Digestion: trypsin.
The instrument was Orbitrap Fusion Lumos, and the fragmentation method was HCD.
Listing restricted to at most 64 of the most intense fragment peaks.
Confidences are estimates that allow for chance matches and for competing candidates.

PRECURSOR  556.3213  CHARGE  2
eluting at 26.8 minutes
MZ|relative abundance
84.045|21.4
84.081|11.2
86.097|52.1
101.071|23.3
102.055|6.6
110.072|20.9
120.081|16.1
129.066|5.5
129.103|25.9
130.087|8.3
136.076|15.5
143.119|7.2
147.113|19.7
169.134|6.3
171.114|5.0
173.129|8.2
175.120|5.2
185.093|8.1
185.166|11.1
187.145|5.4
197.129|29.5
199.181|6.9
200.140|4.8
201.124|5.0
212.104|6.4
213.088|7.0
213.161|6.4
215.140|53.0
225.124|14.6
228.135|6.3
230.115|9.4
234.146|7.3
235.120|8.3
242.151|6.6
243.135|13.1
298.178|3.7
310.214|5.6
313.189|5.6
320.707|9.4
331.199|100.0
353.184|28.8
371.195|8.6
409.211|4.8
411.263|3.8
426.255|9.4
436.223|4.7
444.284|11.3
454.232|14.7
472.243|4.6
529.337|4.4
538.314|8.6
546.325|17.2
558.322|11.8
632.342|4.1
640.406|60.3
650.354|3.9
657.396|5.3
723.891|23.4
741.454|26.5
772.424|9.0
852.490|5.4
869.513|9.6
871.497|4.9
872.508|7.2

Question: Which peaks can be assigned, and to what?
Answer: 147.113 y1 +K | 234.146 y2 +S | 331.199 y3 +P | 444.284 y4 +I | 640.406 y6 +PV | 320.707 y6++ | 741.454 y7 +T | 869.513 y8 +Q | 243.135 b2 +EL | 371.195 b3 +Q | 472.243 b4 +T | 129.103 y1-H2O | 130.087 y1-NH3 | 313.189 y3-H2O | 852.490 y8-NH3 | 426.255 y8-H2O++ | 225.124 b2-H2O | 353.184 b3-H2O | 454.232 b4-H2O | 650.354 b6-H2O | 102.055 a1 | 215.140 a2 | 169.134 int PV-CO | 185.093 int PS | 185.166 int VI-CO | 197.129 int PV | 212.104 int QT-H2O | 213.161 int VI | 230.115 int QT | 242.151 int LQ | 298.178 int TPV | 310.214 int PVI | 411.263 int TPVI | 84.045 E-H2O immonium | 84.081 K-NH3 immonium | 86.097 L/I immonium | 101.071 Q immonium

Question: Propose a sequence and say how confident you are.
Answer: {"ELQTPVIPSK": "confident, 99%"}